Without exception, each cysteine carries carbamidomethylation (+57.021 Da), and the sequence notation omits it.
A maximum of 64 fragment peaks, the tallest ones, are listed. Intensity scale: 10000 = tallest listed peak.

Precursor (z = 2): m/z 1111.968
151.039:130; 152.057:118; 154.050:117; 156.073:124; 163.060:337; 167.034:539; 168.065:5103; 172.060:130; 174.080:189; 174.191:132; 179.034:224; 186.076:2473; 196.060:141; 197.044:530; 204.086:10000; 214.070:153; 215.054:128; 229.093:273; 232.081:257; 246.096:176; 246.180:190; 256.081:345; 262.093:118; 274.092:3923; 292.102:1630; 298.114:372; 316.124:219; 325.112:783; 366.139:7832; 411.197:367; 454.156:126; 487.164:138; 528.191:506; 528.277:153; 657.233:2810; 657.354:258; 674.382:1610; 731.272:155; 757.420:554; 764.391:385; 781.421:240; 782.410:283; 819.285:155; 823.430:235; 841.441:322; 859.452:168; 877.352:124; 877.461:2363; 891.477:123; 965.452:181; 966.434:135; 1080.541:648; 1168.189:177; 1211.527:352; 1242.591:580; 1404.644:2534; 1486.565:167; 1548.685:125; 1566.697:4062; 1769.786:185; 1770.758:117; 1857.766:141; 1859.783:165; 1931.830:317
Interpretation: GGN[Glycan:HexNAc3Hex4NeuAc1]LSVK, 0.90
Molecular formula: C87H147N13O53; Calculated monoisotopic mass: 2221.9207 Da; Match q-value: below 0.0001; Measured neutral mass: 2221.921 Da; Stretches of unproven order: G1-N3, L4-S5
Marked peaks:
ion	m/z
oxonium HexNAc-2H2O	168.07
oxonium HexNAc-H2O	186.08
oxonium HexNAc	204.09
b3	229.09
y2	246.18
oxonium NeuAc-H2O	274.09
oxonium NeuAc	292.10
oxonium HexHexNAc	366.14
b5-H2O	411.20
oxonium Hex2HexNAc	528.19
b6	528.28
oxonium HexHexNAcNeuAc	657.23
Y0	674.38
Y1	877.46
Y2	1080.54
Y3	1242.59
Y4	1404.64
Y5	1566.70

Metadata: Digested with trypsin. Peptide fragmentation: HCD.